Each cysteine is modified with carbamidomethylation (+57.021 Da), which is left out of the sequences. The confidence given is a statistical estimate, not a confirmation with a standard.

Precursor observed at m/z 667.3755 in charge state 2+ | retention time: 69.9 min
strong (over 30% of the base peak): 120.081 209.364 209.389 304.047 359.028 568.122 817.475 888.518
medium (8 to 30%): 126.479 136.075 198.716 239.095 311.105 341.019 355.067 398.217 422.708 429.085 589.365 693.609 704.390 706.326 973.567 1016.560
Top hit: LGFQAIDTTVLR (good)
Modified residues: none | Elemental formula: C60H100N16O18 | Precursor mass error: -2.8 ppm | Protein match: Acetyltransferase, GNAT family protein (TGME49_243600, S8GPI8) | Location: 502-513
Annotation: y5 = 589.365, y6 = 704.390, y7 = 817.475, y8 = 888.518, y9 = 1016.560, imm(F) = 120.081

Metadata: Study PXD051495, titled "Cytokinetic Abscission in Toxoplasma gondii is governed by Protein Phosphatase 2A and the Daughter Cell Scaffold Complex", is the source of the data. Species sampled: Toxoplasma gondii. The study characterizes a predicted protein phosphatase 2A complex (PP2A-2) and Daughter Cell Scaffold proteins needed for cytokinetic abscission in Toxoplasma gondii tachyzoites. Co-immunoprecipitation of epitope-tagged PP2A-A2 (myc) and PP2A-C2 (Ty) from conditional knockdown strains, with the parental DiCre strain as control, was analysed by mass spectrometry to find interacting partners, in one biological replicate; the soluble input fraction was also analysed. Protease used: trypsin. The data come from Q Exactive HF.